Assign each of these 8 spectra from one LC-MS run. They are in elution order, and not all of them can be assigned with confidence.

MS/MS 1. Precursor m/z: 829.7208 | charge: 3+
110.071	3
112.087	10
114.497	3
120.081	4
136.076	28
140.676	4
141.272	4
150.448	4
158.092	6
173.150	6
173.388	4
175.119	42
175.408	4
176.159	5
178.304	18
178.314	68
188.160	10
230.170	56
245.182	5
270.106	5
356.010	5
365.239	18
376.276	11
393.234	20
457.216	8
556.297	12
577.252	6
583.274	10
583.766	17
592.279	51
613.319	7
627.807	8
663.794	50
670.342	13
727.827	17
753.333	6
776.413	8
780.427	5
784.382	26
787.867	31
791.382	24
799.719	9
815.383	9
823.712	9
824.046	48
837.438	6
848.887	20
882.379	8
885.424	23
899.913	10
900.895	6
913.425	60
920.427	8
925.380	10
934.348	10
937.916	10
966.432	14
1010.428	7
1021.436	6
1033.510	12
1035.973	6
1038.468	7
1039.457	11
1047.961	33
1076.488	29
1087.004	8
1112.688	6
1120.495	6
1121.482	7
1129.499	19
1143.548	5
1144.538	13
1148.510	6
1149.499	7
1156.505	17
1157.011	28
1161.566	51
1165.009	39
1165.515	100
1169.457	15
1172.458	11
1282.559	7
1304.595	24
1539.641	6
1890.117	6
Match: (tmt)-YYGGNEYIDQLETLC(cam)QNR with a sodium ion in place of a proton (+21.982 Da); the site is not settled
Chance of being right: 0.90
Precursor neutral mass: 2486.141 Da
Annotated peaks:
y(1)+	175.119
y(4)+	577.252
y(6)+	791.382
y(7)+	920.427
y(8)+	1033.510
y(9)+	1161.566
y(12)++	787.867
y(15)++	937.916
y(16)++	966.432
y(17)++	1047.961
b(1)+	393.234
b(2)+	556.297
b(3)+	613.319
b(4)+	670.342
b(5)+	784.382
b(6)+	913.425
b(7)+	1076.488
y(1)-NH3+	158.092
y(9)-H2O+	1143.548
y(9)-NH3+	1144.538
y(14)-NH3++	900.895
y(17)-NH3++	1039.457
a(1)+	365.239
precursor-H2O+++	823.712
precursor-NH3+++	824.046
R-NH3 immonium	112.087
Y immonium	136.076
cleaved tag	230.170

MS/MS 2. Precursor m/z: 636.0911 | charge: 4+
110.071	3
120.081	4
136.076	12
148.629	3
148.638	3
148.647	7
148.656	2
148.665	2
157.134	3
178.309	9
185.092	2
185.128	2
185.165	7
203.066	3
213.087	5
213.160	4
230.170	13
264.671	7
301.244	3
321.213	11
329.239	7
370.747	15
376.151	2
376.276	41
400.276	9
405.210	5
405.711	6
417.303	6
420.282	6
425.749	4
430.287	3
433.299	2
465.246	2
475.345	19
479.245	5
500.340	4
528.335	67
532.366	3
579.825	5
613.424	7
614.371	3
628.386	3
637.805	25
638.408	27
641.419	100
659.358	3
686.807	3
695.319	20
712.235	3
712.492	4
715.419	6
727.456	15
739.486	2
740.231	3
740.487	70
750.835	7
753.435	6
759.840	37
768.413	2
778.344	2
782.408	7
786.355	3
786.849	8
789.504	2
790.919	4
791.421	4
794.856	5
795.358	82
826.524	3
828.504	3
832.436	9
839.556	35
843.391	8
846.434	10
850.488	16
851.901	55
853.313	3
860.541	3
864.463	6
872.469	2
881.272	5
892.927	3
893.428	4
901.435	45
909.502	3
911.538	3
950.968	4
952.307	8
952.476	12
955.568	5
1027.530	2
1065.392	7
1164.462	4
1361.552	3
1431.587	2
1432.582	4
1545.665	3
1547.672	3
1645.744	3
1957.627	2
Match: (tmt)-VAQLVVLAEDC(cam)NQPDYVK(tmt) + a sodium ion in place of a proton (+21.982 Da) (site open)
Chance of being right: 0.90
Precursor neutral mass: 2540.335 Da
Annotated peaks:
y(1)+	376.276
y(2)+	475.345
y(3)+	638.408
y(4)+	753.435
y(5)+	850.488
y(5)++	425.749
y(9)++	695.319
y(10)++	759.840
y(11)++	795.358
y(12)++	851.901
y(13)++	901.435
y(14)++	950.968
b(1)+	329.239
b(2)+	400.276
b(3)+	528.335
b(4)+	641.419
b(5)+	740.487
b(6)+	839.556
y(9)-NH3++	686.807
y(10)-H2O++	750.835
y(11)-H2O++	786.355
y(11)-NH3++	786.849
y(12)-NH3++	843.391
y(13)-NH3++	892.927
a(1)+	301.244
a(3)+	500.340
a(4)+	613.424
a(5)+	712.492
int. LA-CO	157.134
int. PD-CO	185.092
int. LA	185.128
int. LV-CO	185.165
int. PD	213.087
int. LV	213.160
int. PDY	376.151
Y immonium	136.076
cleaved tag	230.170
y(13)-NH3++ 13C	893.428

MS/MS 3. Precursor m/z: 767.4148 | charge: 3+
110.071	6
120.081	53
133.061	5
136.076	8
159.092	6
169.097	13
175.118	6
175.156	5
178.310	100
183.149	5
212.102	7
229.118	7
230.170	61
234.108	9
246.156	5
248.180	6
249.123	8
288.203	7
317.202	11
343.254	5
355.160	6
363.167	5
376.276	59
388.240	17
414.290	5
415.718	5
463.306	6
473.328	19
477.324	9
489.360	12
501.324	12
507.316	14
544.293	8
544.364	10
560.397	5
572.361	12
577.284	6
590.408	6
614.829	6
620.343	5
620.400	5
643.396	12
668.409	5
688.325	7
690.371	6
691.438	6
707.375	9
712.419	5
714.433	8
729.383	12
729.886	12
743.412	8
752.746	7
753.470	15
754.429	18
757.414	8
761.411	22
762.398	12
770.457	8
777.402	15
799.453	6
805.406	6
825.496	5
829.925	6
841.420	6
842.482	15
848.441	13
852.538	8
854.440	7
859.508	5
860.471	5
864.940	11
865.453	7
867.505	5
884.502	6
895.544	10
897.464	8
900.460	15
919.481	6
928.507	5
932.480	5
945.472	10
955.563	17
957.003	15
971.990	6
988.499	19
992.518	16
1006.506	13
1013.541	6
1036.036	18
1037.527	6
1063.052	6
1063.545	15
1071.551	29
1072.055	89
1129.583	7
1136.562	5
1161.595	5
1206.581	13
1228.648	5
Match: no reliable match
Precursor neutral mass: 2299.223 Da

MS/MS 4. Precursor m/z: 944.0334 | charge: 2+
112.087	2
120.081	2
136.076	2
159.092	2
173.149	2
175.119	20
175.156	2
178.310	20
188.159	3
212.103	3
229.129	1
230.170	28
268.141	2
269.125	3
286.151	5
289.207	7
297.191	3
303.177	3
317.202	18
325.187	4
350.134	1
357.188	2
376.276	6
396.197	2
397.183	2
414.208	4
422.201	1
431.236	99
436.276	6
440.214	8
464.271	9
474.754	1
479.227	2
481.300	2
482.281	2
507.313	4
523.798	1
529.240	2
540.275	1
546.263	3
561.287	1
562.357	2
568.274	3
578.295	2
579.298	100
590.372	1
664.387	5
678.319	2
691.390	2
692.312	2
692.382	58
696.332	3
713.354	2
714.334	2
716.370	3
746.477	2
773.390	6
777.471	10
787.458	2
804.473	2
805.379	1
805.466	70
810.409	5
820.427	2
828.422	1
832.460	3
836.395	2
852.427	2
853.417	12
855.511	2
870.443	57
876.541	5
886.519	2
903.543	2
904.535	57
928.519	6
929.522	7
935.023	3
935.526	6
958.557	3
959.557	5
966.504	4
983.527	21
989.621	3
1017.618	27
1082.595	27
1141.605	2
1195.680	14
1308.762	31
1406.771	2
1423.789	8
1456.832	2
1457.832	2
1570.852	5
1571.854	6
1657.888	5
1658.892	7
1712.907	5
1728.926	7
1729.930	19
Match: (tmt)-SFDLIVLPGGLN(deam)GAQR
Chance of being right: 0.99
Modifications: a TMT 6/10/11-plex tag on the N-terminus and deamidation on N12; Bond coverage: 13 of 15; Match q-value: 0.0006; Precursor neutral mass: 1886.052 Da; Residues whose order the peaks leave open: G10-L11, G13-A14
Annotated peaks:
y(1)+	175.119
y(2)+	303.177
y(4)+	431.236
y(5)+	546.263
y(7)+	716.370
y(8)+	773.390
y(9)+	870.443
y(10)+	983.527
y(11)+	1082.595
y(12)+	1195.680
y(13)+	1308.762
y(14)+	1423.789
y(15)+	1570.852
b(1)+	317.202
b(2)+	464.271
b(3)+	579.298
b(4)+	692.382
b(5)+	805.466
b(6)+	904.535
b(7)+	1017.618
b(12)+	1456.832
y(2)-NH3+	286.151
y(3)-NH3+	357.188
y(4)-NH3+	414.208
y(5)-NH3+	529.240
y(9)-NH3+	853.417
y(10)-NH3+	966.504
y(14)-NH3+	1406.771
b(3)-H2O+	561.287
b(5)-H2O+	787.458
b(6)-H2O+	886.519
a(1)+	289.207
a(2)+	436.276
a(4)+	664.387
a(5)+	777.471
a(6)+	876.541
a(7)+	989.621
precursor-H2O++	935.023
precursor-NH3++	935.526
int. PGG	212.103
int. LPGG	325.187
int. PGGLN(deam)	440.214
R-NH3 immonium	112.087
F immonium	120.081
cleaved tag	230.170
b(12)+ 13C	1457.832
y(15)+ 13C	1571.854

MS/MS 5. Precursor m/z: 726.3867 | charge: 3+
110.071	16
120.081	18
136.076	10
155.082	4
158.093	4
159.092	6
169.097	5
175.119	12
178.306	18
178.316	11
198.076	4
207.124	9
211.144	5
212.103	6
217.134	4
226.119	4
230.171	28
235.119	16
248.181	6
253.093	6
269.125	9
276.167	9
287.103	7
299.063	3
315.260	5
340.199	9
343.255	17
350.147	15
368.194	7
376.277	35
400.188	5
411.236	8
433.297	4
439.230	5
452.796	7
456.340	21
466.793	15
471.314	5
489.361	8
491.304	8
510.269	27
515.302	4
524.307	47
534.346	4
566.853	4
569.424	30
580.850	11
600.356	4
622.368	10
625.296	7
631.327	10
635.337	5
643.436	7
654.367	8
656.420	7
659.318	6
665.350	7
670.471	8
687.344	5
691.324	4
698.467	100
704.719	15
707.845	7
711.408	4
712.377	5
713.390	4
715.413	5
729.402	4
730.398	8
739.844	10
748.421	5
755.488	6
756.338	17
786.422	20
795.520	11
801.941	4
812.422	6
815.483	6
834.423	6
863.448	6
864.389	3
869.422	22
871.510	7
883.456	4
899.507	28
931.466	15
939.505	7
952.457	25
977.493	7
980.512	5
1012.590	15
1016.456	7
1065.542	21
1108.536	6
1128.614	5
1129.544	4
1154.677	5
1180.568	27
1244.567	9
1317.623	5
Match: (tmt)-LLLEPHDLM(ox)LMDFTSR isolated at M+1
Chance of being right: 0.99
Modifications: a TMT 6/10/11-plex tag on the N-terminus and oxidation on M9; Bond coverage: 13 of 15; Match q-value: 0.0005; Precursor neutral mass: 2176.138 Da (M+1 peak); Residues whose order the peaks leave open: F13-S15
Annotated peaks:
y(1)+	175.119
y(4)+	510.269
y(5)+	625.296
y(6)+	756.338
y(7)+	869.422
y(8)+	1016.456
y(9)+	1129.544
y(10)+	1244.567
y(11)++	691.324
y(12)++	739.844
b(1)+	343.255
b(2)+	456.340
b(3)+	569.424
b(4)+	698.467
b(5)+	795.520
b(6)++	466.793
b(7)++	524.307
b(8)++	580.850
b(9)++	654.367
y(1)-NH3+	158.093
y(8)-CH4SO+	952.457
y(9)-CH4SO+	1065.542
y(10)-CH4SO+	1180.568
y(11)-CH4SO+	1317.623
y(11)-CH4SO++	659.318
y(12)-CH4SO++	707.845
b(7)-H2O++	515.302
a(1)+	315.260
a(4)+	670.471
precursor-CH4SO+++	704.719
int. PHD	350.147
H immonium	110.071
F immonium	120.081
cleaved tag	230.171

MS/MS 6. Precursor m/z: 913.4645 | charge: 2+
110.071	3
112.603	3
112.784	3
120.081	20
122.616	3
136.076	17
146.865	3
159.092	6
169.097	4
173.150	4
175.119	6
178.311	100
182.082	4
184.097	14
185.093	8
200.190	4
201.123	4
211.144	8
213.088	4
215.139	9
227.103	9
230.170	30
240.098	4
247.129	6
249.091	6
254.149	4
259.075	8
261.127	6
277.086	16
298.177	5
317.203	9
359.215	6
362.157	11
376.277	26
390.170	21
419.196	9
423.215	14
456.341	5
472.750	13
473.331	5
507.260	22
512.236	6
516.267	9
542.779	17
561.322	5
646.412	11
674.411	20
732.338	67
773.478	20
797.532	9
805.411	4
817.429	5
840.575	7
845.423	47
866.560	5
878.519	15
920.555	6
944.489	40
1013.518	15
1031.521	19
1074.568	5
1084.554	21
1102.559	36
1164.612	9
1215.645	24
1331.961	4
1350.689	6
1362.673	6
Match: (tmt)-ESNGDIVSAIM(ox)ELTT isolated at M+1
Chance of being right: 0.98
Modifications: a TMT 6/10/11-plex tag on the N-terminus and oxidation on M11; Bond coverage: 8 of 14; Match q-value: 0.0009; Precursor neutral mass: 1824.914 Da (M+1 peak); Residues whose order the peaks leave open: S2-D5, E12-T15
Annotated peaks:
b(1)+	359.215
b(5)+	732.338
b(6)+	845.423
b(7)+	944.489
b(8)+	1031.521
b(9)+	1102.559
b(10)+	1215.645
b(11)+	1362.673
b(8)-H2O+	1013.518
b(9)-H2O+	1084.554
a(6)+	817.429
a(9)+	1074.568
int. IM(ox)E	390.170
int. SAIM(ox)	419.196
cleaved tag	230.170

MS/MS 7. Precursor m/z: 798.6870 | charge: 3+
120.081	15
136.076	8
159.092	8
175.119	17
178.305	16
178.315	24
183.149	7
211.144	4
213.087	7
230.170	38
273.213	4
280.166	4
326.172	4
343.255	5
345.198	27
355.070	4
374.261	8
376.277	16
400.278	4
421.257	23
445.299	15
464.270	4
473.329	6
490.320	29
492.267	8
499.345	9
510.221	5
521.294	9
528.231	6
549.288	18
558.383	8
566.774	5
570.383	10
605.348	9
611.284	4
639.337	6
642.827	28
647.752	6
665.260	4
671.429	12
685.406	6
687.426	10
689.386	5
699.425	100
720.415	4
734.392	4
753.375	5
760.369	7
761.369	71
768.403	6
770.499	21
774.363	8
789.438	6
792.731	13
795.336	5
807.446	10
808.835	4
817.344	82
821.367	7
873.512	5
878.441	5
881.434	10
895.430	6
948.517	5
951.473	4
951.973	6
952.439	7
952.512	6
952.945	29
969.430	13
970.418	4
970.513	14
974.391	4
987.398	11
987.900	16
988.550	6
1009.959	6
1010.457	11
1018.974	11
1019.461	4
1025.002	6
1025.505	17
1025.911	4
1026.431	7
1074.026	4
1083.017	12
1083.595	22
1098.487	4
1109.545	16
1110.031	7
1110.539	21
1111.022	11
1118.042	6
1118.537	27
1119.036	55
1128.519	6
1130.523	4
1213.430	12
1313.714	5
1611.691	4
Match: (tmt)-DGFPDPIEGMDSC(cam)WDVFR with a sodium ion in place of a proton (+21.982 Da) (unlocalised)
Chance of being right: 0.40
Other candidates: something unlisted [0.60]
Precursor neutral mass: 2393.039 Da
Annotated peaks:
y(1)+	175.119
y(3)+	421.257
y(7)+	969.430
y(10)++	647.752
y(13)++	817.344
b(1)+	345.198
b(3)+	549.288
b(5)+	761.369
y(13)-NH3++	808.835
a(3)+	521.294
int. DPI	326.172
int. PIEGMD(na)	665.260
F immonium	120.081
W immonium	159.092
cleaved tag	230.170

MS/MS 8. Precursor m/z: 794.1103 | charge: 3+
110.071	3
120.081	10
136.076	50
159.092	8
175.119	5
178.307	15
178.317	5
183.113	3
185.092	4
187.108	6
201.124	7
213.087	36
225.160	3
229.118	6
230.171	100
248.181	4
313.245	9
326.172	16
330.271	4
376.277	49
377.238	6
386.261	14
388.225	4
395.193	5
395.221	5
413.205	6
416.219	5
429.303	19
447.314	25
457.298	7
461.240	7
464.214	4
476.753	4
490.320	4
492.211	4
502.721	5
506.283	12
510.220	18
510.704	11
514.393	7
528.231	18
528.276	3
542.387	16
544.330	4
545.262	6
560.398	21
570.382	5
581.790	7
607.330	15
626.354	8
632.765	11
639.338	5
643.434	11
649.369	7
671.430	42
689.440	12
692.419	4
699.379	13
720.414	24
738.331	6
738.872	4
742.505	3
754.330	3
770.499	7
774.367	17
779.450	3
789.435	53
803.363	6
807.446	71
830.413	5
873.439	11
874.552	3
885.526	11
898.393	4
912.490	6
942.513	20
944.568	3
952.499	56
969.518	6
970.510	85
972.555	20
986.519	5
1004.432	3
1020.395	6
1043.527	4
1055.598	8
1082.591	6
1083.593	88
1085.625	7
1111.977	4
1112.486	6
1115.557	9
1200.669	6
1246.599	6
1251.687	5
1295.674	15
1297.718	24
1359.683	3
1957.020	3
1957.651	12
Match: (tmt)-FETLSYLPDLSD(-h2o)VELAK(tmt)
Chance of being right: 0.45
Other candidates: (tmt)-FETLSYLPDLSDVE(-h2o)LAK(tmt) [0.35]; something unlisted [0.20]
The doubt is over which residue is modified.
Precursor neutral mass: 2379.309 Da
Annotated peaks (top candidate):
y(1)+	376.277
y(2)+	447.314
y(3)+	560.398
y(4)+	689.440
y(6)+	885.526
y(7)+	972.555
y(9)+	1200.669
y(10)+	1297.718
y(10)++	649.369
b(1)+	377.238
b(2)+	506.283
b(3)+	607.330
b(4)+	720.414
b(5)+	807.446
b(6)+	970.510
b(7)+	1083.593
b(9)+	1295.674
y(2)-H2O+	429.303
y(3)-H2O+	542.387
y(4)-H2O+	671.430
y(5)-H2O+	770.499
b(5)-H2O+	789.435
b(6)-H2O+	952.499
a(4)+	692.419
a(5)+	779.450
a(6)+	942.513
a(7)+	1055.598
int. LS-H2O	183.113
int. PD-CO	185.092
int. LS	201.124
int. PD	213.087
int. DL	229.118
int. LPD	326.172
int. PDLS	413.205
int. SYLP	461.240
int. PDLSD(-h2o)	510.220
F immonium	120.081
Y immonium	136.076
cleaved tag	230.171

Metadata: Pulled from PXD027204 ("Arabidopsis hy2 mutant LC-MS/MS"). The sample is from Arabidopsis thaliana. Sample conditions: strain: Col-4; material: seedlings; genotype: wild type; medium: half-strength Murashige and Skoog, 1% sucrose, agar; fraction: 5. Cleaved with trypsin. Tandem mass spectra were obtained on Orbitrap Fusion Lumos by means of HCD fragmentation.